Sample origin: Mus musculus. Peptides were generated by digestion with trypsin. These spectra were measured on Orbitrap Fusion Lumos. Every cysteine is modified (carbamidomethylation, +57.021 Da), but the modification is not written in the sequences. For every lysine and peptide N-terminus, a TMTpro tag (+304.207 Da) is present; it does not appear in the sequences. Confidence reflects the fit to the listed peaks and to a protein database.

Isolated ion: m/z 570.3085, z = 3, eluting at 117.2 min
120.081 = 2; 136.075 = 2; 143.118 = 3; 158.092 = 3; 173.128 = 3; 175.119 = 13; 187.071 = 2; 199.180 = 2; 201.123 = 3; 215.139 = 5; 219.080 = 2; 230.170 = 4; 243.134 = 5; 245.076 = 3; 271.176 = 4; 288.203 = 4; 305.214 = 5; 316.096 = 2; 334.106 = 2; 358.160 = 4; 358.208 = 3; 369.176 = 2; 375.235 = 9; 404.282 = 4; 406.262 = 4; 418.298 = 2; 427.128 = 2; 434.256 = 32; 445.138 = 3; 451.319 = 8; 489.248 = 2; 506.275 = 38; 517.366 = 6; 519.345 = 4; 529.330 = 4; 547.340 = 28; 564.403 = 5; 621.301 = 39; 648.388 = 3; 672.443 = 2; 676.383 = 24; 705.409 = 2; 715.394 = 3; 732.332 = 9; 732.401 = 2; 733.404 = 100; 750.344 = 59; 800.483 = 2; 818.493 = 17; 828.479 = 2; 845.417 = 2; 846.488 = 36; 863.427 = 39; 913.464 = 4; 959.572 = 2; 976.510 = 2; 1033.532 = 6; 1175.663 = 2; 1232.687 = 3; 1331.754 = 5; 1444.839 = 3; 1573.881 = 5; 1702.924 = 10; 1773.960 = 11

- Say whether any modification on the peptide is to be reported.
  Negative.

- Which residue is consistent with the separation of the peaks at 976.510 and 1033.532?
  Observed 57.022, residue mass 57.021, matched to glycine (G).

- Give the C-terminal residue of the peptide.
  Arginine, written R.

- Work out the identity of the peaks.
  y1 = 175.119, y2 = 288.203, y3 = 375.235, y4 = 506.275, y5 = 621.301, y6 = 750.344, y7 = 863.427, y8 = 976.510, y9 = 1033.532, b1 = 434.256, b2 = 547.340, b3 = 676.383, b4 = 733.404, b5 = 846.488, b6 = 959.572, y1-NH3 = 158.092, y2-NH3 = 271.176, y3-NH3 = 358.208, y4-NH3 = 489.248, y6-H2O = 732.332, y7-H2O = 845.417, b2-H2O = 529.330, b4-H2O = 715.394, b5-H2O = 828.479, a1 = 406.262, a2 = 519.345, a3 = 648.388, a4 = 705.409, a5 = 818.493, int SI-CO = 173.128, int EG = 187.071, int SI = 201.123, int LE-CO = 215.139, int MS = 219.080, int LE = 243.134, int ED = 245.076, int DMS-H2O = 316.096, int DMS = 334.106, int LED = 358.160, tag ion = 305.214

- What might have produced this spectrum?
  ELEGLLEDMSIR
P(correct): 99%